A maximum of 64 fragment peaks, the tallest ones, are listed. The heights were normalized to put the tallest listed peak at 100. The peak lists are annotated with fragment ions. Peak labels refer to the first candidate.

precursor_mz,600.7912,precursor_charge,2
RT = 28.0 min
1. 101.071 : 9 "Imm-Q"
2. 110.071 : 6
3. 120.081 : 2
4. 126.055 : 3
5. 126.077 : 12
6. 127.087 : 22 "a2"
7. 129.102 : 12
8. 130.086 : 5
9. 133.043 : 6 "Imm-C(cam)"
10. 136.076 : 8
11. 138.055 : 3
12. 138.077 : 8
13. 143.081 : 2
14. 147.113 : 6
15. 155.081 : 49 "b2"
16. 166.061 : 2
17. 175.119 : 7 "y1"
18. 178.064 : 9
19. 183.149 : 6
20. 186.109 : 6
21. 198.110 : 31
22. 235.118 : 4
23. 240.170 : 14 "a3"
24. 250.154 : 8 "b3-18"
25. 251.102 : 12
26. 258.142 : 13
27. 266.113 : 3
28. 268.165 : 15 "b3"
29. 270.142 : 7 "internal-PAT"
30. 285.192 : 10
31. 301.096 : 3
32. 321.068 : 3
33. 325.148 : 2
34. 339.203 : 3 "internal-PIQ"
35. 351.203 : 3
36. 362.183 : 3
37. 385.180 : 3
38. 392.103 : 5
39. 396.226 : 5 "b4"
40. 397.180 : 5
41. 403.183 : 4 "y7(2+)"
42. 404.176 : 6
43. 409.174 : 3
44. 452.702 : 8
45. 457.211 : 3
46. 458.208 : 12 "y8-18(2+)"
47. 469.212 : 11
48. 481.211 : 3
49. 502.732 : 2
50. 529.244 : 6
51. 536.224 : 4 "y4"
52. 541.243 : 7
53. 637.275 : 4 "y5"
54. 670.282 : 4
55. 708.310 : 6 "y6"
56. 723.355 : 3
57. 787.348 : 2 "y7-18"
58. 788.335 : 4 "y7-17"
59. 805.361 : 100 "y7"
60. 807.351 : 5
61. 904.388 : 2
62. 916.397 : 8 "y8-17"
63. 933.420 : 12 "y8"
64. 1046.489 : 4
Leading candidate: GPIQPATC(cam)NSR (confidence 0.99)
Mods: carbamidomethylation on C8
Bonds covered: 7 of 10
Taxon: Homo sapiens
Neutral mass: 1199.568 Da
Order not shown by the fragments: G1-P2, C8-S10

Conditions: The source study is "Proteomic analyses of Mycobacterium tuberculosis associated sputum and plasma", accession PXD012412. Species in the dataset: Mycobacterium tuberculosis and Homo sapiens. Sample details: extract: FASP tryptic digest. The digestion used trypsin. Instrument: Q Exactive, HCD.